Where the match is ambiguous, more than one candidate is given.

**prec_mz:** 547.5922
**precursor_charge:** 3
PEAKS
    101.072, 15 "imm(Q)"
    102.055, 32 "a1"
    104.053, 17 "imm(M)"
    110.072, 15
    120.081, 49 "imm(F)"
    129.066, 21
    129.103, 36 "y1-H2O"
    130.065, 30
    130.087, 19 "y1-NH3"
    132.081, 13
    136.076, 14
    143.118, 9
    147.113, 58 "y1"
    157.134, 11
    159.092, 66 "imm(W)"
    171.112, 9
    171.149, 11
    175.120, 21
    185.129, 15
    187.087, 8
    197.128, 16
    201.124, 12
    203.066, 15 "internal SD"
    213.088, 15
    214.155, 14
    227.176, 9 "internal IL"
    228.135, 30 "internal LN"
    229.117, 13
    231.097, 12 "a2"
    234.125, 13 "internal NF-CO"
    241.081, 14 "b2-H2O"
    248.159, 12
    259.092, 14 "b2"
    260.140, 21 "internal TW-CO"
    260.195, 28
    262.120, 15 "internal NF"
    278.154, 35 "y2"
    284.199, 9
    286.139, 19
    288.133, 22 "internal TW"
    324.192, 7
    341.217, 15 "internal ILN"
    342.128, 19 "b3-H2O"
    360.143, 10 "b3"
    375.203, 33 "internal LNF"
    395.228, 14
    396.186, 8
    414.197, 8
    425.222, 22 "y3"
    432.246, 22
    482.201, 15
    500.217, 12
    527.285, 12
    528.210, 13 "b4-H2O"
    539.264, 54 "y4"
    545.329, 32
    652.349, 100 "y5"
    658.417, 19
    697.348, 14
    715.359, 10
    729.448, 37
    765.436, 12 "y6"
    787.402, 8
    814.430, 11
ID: EETWSDQILNFMK
Posterior probability: 99%
Modifications: none
Monoisotopic mass: 1639.7552 Da
Mass error: -0.3 ppm
Backbone bonds with an ion: 8 of 12
Source protein: FMN reductase (NADPH) (nfrA1, P39605)
Residues: 218-230
Observed mass: 1639.755 Da
Stretches of unproven order: W4-Q7

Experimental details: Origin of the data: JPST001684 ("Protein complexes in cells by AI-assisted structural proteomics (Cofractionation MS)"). Source organism: Bacillus subtilis subsp. subtilis str. 168. Sample conditions: strain: 168. The enzyme used for digestion was trypsin. Measured on Q Exactive.